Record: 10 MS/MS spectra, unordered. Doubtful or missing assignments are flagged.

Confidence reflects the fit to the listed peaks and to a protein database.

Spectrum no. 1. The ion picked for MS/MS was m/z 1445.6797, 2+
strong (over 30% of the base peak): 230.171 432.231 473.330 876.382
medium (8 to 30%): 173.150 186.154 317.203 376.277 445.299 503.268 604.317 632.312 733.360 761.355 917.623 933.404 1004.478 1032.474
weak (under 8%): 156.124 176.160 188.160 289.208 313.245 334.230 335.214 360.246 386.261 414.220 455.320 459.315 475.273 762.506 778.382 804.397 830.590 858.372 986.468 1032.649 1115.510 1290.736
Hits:
1. [TMT6plex]-SDAEEDGVT[Phospho]GSQDEEDSK[TMT6plex]PK[TMT6plex]	tentative
2. [TMT6plex]-SDAEEDGVTGS[Phospho]QDEEDSK[TMT6plex]PK[TMT6plex]	tentative
These differ only in where the modification sits.
Source protein: Calnexin (Canx, P35564); Protein's organism: Mus musculus
Fragment matches for the leading candidate: whole tag (230.171), a1 (289.208), b1 (317.203), y1 (376.277), b2-H2O (414.220), b2 (432.231), int(SK[TMT6plex]) (445.299), y2-H2O (455.320), y2 (473.330), a3 (475.273), b3 (503.268), a4 (604.317), b4 (632.312), a5 (733.360), b5 (761.355), y3 (830.590), b6-H2O (858.372), b6 (876.382), y4 (917.623), b7 (933.404), a8 (1004.478), b8 (1032.474), y5 (1032.649), b9-H3PO4 (1115.510), y7 (1290.736)

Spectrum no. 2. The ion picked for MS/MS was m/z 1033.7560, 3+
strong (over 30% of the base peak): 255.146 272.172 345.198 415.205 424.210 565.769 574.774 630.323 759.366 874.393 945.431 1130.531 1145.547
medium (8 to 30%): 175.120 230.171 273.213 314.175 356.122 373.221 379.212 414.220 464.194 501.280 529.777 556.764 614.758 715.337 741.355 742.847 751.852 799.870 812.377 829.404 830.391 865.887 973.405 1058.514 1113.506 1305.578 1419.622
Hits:
1. [TMT6plex]-DS[Phospho]GRSDVSDIGS[Phospho]DNC[Carbamidomethyl]SLADEEQTPR	good
2. [TMT6plex]-DSGRS[Phospho]DVSDIGS[Phospho]DNC[Carbamidomethyl]SLADEEQTPR	speculative
These differ only in where the modification sits.
PTMs: a TMT 6/10/11-plex tag on the N-terminus, phosphorylation on S2, phosphorylation on S12 and carbamidomethylation on C15; Chemical formula: C112[13C]4H190N35[15N]O57P2S; Backbone bonds with an ion: 15 of 24; Source protein: Brefeldin A-inhibited guanine nucleotide-exchange protein 3 (Arfgef3, Q3UGY8); Protein's organism: Mus musculus; Order not shown by the fragments: S2-D6, V7-D9, I10-D13
Fragment matches for the leading candidate: y1 (175.120), whole tag (230.171), y2-NH3 (255.146), y2 (272.172), b4-H3PO4(2+) (314.175), b1 (345.198), y3 (373.221), b2-H3PO4 (414.220), b6-H3PO4(2+) (415.205), b6(2+) (464.194), y4 (501.280), b9-H3PO4(2+) (565.769), b9(2+) (614.758), y5 (630.323), y6-H2O (741.355), y6 (759.366), b6-H3PO4 (829.404), y7 (874.393), y8 (945.431), y9 (1058.514), b9-H3PO4 (1130.531), y10 (1145.547), y11 (1305.578), y12 (1419.622)

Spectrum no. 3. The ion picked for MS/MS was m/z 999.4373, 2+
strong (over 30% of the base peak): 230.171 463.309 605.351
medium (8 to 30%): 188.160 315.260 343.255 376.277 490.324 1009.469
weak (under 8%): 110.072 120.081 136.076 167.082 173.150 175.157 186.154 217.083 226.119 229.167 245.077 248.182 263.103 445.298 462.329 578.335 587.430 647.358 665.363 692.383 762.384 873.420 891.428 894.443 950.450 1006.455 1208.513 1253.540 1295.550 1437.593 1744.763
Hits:
1. [TMT6plex]-LFDSSDDEDS[Phospho]DSK[TMT6plex]	firm
PTMs: a TMT 6/10/11-plex tag on the N-terminus, phosphorylation on S10 and a TMT 6/10/11-plex tag on K13; Chemical formula: C74[13C]8H127N16[15N]2O37P; Backbone bonds with an ion: 10 of 12; Source protein: Nucleolar protein 8 (Nol8, Q3UHX0); Protein's organism: Mus musculus; Order not shown by the fragments: S5-D6, E8-D9
Fragment matches: imm(F) (120.081), int(DE-CO) (217.083), whole tag (230.171), int(DE) (245.077), int(FD) (263.103), a1 (315.260), b1 (343.255), y1 (376.277), y2-H2O (445.298), a2 (462.329), y2 (463.309), b2 (490.324), y3 (578.335), b3 (605.351), y4-H3PO4 (647.358), b4 (692.383), y5-H3PO4 (762.384), y6-H3PO4 (891.428), b6 (894.443), precursor-H3PO4(2+) (950.450), y7-H3PO4 (1006.455), b7 (1009.469), y9-H3PO4 (1208.513), b9 (1253.540), y10-H3PO4 (1295.550), b11-H3PO4 (1437.593)

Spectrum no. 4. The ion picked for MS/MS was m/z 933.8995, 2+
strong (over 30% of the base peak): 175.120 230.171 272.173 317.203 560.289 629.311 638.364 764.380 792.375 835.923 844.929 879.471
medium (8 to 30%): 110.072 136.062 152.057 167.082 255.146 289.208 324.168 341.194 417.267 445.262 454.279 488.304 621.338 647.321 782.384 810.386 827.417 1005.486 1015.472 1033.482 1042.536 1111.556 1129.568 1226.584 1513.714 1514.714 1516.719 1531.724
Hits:
1. [TMT6plex]-SQDS[Phospho]YPGSPSLS[Phospho]PR	fair
2. [TMT6plex]-SQDSYPGS[Phospho]PSLS[Phospho]PR	speculative
These differ only in where the modification sits.
Source protein: Ran-binding protein 10 (Ranbp10, Q6VN19); Protein's organism: Mus musculus
Fragment matches for the leading candidate: y1 (175.120), whole tag (230.171), y2-NH3 (255.146), y2 (272.173), a1 (289.208), b1 (317.203), y3-H3PO4 (341.194), a2 (417.267), b2 (445.262), y4-H3PO4 (454.279), b3 (560.289), b4-H3PO4 (629.311), y6-H3PO4 (638.364), b5-H3PO4 (792.375), y9-H3PO4 (879.471), b8-H3PO4 (1033.482), y10-H3PO4 (1042.536)

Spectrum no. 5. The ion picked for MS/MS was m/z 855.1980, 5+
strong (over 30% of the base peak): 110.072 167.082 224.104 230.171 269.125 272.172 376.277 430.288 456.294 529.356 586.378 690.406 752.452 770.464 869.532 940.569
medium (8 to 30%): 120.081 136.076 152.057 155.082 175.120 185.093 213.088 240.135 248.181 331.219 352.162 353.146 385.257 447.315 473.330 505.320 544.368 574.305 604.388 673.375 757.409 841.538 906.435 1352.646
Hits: unknown

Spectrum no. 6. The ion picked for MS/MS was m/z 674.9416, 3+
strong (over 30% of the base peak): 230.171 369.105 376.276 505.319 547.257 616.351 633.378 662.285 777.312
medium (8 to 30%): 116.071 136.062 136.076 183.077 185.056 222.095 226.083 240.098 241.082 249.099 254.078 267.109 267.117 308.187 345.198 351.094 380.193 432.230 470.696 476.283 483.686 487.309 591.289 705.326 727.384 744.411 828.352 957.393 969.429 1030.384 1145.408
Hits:
1. [TMT6plex]-DSDDDSS[Phospho]DDEQEK[TMT6plex]	fair
2. [TMT6plex]-DSDDDS[Phospho]SDDEQEK[TMT6plex]	speculative
These differ only in where the modification sits.
Source protein: Splicing factor 3B subunit 2 (Sf3b2, Q3UJB0); Protein's organism: Mus musculus
Fragment matches for the leading candidate: whole tag (230.171), y3-H2O(2+) (308.187), b1 (345.198), y1 (376.276), b2 (432.230), y2-H2O (487.309), y2 (505.319), b3 (547.257), y3-NH3 (616.351), y3 (633.378), b4 (662.285), y4-H2O (744.411), b5 (777.312)

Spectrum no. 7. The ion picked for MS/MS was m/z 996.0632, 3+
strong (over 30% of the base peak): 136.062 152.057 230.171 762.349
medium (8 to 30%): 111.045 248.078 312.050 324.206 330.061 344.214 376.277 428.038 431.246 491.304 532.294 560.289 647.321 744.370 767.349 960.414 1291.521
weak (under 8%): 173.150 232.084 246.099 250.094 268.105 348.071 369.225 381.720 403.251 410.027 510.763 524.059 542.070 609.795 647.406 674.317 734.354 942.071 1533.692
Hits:
1. [TMT6plex]-NSESDM[Oxidation]DSEDGEES[Phospho]EEEDRDK[TMT6plex]	firm
PTMs: a TMT 6/10/11-plex tag on the N-terminus, oxidation on M6, phosphorylation on S14 and a TMT 6/10/11-plex tag on K21; Chemical formula: C106[13C]8H179N28[15N]2O59PS; Backbone bonds with an ion: 10 of 20; Source protein: Myb-binding protein 1A (Mybbp1a, Q7TPV4); Protein's organism: Mus musculus; Order not shown by the fragments: M6-E15
Fragment matches: whole tag (230.171), y3(2+) (324.206), b1 (344.214), y1 (376.277), y4(2+) (381.720), a2 (403.251), b2 (431.246), y2 (491.304), y6(2+) (510.763), a3 (532.294), b3 (560.289), y8-H3PO4(2+) (609.795), b4 (647.321), y3 (647.406), y9-H3PO4(2+) (674.317), a5 (734.354), b5 (762.349), y11-H3PO4(2+) (767.349), b7-CH4SO (960.414), b10-CH4SO (1291.521), y11-H3PO4 (1533.692)

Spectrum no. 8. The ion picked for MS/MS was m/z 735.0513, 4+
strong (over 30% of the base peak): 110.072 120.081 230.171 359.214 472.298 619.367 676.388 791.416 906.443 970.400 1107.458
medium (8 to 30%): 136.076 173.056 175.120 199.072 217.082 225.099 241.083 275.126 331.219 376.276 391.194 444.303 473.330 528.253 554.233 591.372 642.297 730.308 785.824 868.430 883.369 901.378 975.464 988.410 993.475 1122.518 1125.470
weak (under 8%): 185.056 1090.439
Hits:
1. [TMT6plex]-ELFGDDSEEEGASHHSGS[Phospho]DNHSER	tentative
2. [TMT6plex]-ELFGDDSEEEGASHHS[Phospho]GSDNHSER	tentative
These differ only in where the modification sits.
Source protein: RNA polymerase-associated protein LEO1 (Leo1, Q5XJE5); Protein's organism: Mus musculus
Fragment matches for the leading candidate: imm(H) (110.072), imm(F) (120.081), int(GD) (173.056), y1 (175.120), int(SE-H2O) (199.072), int(SE) (217.082), int(SH) (225.099), whole tag (230.171), int(HH) (275.126), a1 (331.219), b1 (359.214), y3 (391.194), a2 (444.303), b2 (472.298), y4 (528.253), y10-H3PO4(2+) (554.233), a3 (591.372), b3 (619.367), y5 (642.297), b4 (676.388), y14-H3PO4(2+) (730.308), b5 (791.416), y8-H3PO4 (883.369), b6 (906.443), y9-H3PO4 (970.400), b7-H2O (975.464), b7 (993.475), y10-H3PO4 (1107.458), b8 (1122.518)

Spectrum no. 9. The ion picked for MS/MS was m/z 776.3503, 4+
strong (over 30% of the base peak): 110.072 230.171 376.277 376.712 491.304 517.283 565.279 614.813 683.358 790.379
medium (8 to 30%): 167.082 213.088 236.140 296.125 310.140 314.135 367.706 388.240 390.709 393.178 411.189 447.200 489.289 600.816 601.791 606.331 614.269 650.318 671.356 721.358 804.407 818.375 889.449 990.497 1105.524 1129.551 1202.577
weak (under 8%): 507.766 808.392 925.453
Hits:
1. [TMT6plex]-TGEPS[Phospho]PPHDVLHEPPDTVS[Phospho]DDDK[TMT6plex]	good
2. [TMT6plex]-TGEPS[Phospho]PPHDVLHEPPDT[Phospho]VSDDDK[TMT6plex]	speculative
These differ only in where the modification sits.
PTMs: a TMT 6/10/11-plex tag on the N-terminus, phosphorylation on S5, phosphorylation on S19 and a TMT 6/10/11-plex tag on K23; Chemical formula: C121[13C]8H200N30[15N]2O52P2; Backbone bonds with an ion: 7 of 22; Source protein: RalA-binding protein 1 (Ralbp1, Q62172); Protein's organism: Mus musculus; Order not shown by the fragments: T1-G2, P4-D9, V10-S19
Fragment matches for the leading candidate: imm(H) (110.072), int(PD) (213.088), whole tag (230.171), int(PDT-H2O) (296.125), int(PPD) (310.140), int(PDT) (314.135), y1 (376.277), b2 (388.240), int(PPDT) (411.189), int(PPHD) (447.200), a3 (489.289), y2 (491.304), b8-H3PO4(2+) (507.766), b3 (517.283), b9-H3PO4(2+) (565.279), y9-H3PO4(2+) (601.791), y3 (606.331), b9(2+) (614.269), b10-H3PO4(2+) (614.813), y10-H3PO4(2+) (650.318), b11-H3PO4(2+) (671.356), b5-H3PO4 (683.358), y4 (721.358), y5-H3PO4 (790.379), b13-H3PO4(2+) (804.407), y6-H3PO4 (889.449), y7-H3PO4 (990.497), y8-H3PO4 (1105.524), b9-H3PO4 (1129.551), y9-H3PO4 (1202.577)

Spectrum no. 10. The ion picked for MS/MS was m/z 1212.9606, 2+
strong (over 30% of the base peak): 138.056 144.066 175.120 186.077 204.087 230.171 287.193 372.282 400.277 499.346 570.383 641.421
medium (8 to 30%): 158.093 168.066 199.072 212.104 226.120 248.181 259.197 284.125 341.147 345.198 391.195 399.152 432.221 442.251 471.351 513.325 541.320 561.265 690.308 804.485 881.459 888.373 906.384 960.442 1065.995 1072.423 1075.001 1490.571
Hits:
1. [TMT6plex]-GLVAAYS[Phospho]GES[Phospho]DS[Phospho]EEEQER	good
PTMs: a TMT 6/10/11-plex tag on the N-terminus, phosphorylation on S7, phosphorylation on S10 and phosphorylation on S12; Chemical formula: C87[13C]4H145N23[15N]O47P3; Backbone bonds with an ion: 10 of 17; Source protein: RNA-binding protein 10 (Rbm10, Q99KG3); Protein's organism: Mus musculus; Order not shown by the fragments: S7-E13, Q16-E17
Fragment matches: y1-NH3 (158.093), y1 (175.120), whole tag (230.171), a1 (259.197), b1 (287.193), a2 (372.282), b2 (400.277), y3 (432.221), a3 (471.351), b3 (499.346), y4 (561.265), b4 (570.383), b5 (641.421), y5 (690.308), b6 (804.485), y7-H3PO4 (888.373)

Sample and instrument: Sampled organism(s): Mus musculus.